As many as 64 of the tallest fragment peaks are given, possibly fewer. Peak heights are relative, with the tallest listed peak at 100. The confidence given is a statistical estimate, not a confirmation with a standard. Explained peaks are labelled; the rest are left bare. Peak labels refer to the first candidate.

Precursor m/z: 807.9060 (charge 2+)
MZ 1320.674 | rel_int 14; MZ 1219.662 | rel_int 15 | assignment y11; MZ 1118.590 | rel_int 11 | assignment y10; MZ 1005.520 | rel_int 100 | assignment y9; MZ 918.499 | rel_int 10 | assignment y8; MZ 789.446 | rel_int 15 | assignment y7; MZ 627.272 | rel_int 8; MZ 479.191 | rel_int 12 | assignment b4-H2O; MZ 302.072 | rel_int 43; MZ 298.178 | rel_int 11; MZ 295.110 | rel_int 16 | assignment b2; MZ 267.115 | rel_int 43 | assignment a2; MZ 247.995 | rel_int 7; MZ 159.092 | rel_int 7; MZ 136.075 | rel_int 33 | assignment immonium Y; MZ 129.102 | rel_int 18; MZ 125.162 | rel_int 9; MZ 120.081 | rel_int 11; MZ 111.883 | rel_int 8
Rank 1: MYTTISESVIDVTR
ID confidence: 90%
Molecular formula: C69H115N17O25S
Precursor error: +0.2 ppm
Intensity explained: 65%
Source protein: Arginine repressor (argR, A0A3S6QSQ9)
Measured neutral mass: 1613.797 Da

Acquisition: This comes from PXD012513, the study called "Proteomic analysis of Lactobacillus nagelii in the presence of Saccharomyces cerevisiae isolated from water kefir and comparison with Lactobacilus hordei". Sample conditions: organism: Liquorilactobacillus hordei; strain: TMW 1.1822; material: whole culture cells; treatment: none (single culture); time: 10 hour; medium: water kefir medium. Digestion: trypsin. MS2 spectra: HCD, acquired on Q Exactive HF.